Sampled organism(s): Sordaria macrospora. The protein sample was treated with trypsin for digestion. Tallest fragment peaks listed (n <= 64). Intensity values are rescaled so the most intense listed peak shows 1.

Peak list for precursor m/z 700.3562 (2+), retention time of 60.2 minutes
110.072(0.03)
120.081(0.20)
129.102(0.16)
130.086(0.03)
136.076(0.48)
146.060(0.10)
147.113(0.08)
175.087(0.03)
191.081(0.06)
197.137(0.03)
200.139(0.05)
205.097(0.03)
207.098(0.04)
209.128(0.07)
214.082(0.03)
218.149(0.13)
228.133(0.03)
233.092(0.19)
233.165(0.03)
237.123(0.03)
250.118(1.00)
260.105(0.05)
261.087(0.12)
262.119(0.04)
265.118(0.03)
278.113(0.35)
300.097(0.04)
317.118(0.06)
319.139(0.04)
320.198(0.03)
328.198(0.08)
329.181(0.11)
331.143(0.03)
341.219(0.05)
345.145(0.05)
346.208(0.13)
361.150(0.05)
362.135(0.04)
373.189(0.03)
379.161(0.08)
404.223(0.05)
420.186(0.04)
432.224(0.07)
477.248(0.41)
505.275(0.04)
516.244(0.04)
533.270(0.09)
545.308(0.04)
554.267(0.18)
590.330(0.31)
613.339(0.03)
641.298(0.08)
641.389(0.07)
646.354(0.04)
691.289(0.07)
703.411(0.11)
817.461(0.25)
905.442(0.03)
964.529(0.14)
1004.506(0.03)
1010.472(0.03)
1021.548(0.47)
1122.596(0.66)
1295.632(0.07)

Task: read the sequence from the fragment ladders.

Charge 2+ and m/z 700.3562 put the neutral mass of the precursor at 1398.698 Da.

Starting from water plus a proton (19.018), the y series reads from the C-terminus:
y1 147.113: +128.095 = K
y2 218.149: +71.036 = A
y3 346.208: +128.059 = Q
y4 477.248: +131.040 = M
y5 590.330: +113.082 = L/I
y6 703.411: +113.081 = L/I
y7 817.461: +114.050 = N
y8 964.529: +147.068 = F
y9 1021.548: +57.019 = G
y10 1122.596: +101.048 = T
Delta mass, final y ion to intact peptide (MH+): 277.11 = tentatively N + Y, order unknown

b series, reading in from the N-terminus, initial value a proton (1.007):
b2 278.113: +277.106 = tentatively N + Y, order unknown
b3 379.161: +101.048 = T

These steps get as far as [277.106]TGFNLLMQAK, leaving the gaps open. L stands for leucine or isoleucine, which have the same mass.

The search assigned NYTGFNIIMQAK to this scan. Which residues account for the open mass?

277.106: NY, 277.106 by calculation
Peptide mass: 1398.697 Da (calculated).

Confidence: 99%
Annotation: 147.113 [y(1)+]; 218.149 [y(2)+]; 346.208 [y(3)+]; 477.248 [y(4)+]; 590.330 [y(5)+]; 703.411 [y(6)+]; 817.461 [y(7)+]; 964.529 [y(8)+]; 1021.548 [y(9)+]; 1122.596 [y(10)+]; 278.113 [b(2)+]; 379.161 [b(3)+]; 129.102 [y(1)-H2O+]; 130.086 [y(1)-NH3+]; 200.139 [y(2)-H2O+]; 328.198 [y(3)-H2O+]; 329.181 [y(3)-NH3+]; 260.105 [b(2)-H2O+]; 261.087 [b(2)-NH3+]; 361.150 [b(3)-H2O+]; 362.135 [b(3)-NH3+]; 905.442 [b(8)-H2O+]; 250.118 [a(2)+]; 205.097 [internal-GF]; 228.133 [internal-NI]; 237.123 [internal-YT-CO]; 262.119 [internal-FN]; 265.118 [internal-YT]; 319.139 [internal-GFN]; 331.143 [internal-MQA]; 341.219 [internal-NII]; 373.189 [internal-IMQ]; 420.186 [internal-TGFN]; 432.224 [internal-GFNI]; 120.081 [imm. F]; 136.076 [imm. Y]